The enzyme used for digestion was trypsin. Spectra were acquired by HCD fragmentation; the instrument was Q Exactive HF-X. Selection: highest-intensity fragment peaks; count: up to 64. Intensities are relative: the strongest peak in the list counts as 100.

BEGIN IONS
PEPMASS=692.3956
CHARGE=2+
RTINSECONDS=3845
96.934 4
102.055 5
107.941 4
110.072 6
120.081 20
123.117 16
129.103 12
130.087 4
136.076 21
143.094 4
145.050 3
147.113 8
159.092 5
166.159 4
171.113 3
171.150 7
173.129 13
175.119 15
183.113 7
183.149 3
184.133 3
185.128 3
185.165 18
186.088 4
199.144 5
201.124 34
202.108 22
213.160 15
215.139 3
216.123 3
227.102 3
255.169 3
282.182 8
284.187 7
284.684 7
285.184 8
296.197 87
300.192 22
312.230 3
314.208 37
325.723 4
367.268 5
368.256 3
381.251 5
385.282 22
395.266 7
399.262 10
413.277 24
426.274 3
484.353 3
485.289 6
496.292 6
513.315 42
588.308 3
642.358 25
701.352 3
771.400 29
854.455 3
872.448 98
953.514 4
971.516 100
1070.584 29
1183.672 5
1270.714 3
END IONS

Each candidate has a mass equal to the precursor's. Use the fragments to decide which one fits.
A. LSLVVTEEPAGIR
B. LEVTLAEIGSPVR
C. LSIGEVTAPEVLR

Candidate A: LSLVVTEEPAGIR. Totals of matched b and y ions: 11 for A, 2 for B and 6 for C.

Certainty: 99%
Fragment ions:
971.516,y9
872.448,y8
296.197,b3-H2O
513.315,y5
314.208,b3
201.124,b2
1070.584,y10
771.400,y7
642.358,y6
413.277,b4
300.192,SLV internal
385.282,a4
185.165,LV-CO internal
175.119,y1
213.160,LV internal
173.129,a2
399.262,SLVV internal
282.182,SLV-H2O internal
395.266,b4-H2O
171.150,VV-CO internal
183.113,b2-H2O
496.292,y5-NH3
102.055,E immonium
199.144,VV internal
1183.672,y11
953.514,y9-H2O
227.102,EP internal
312.230,LVV internal
171.113,GI internal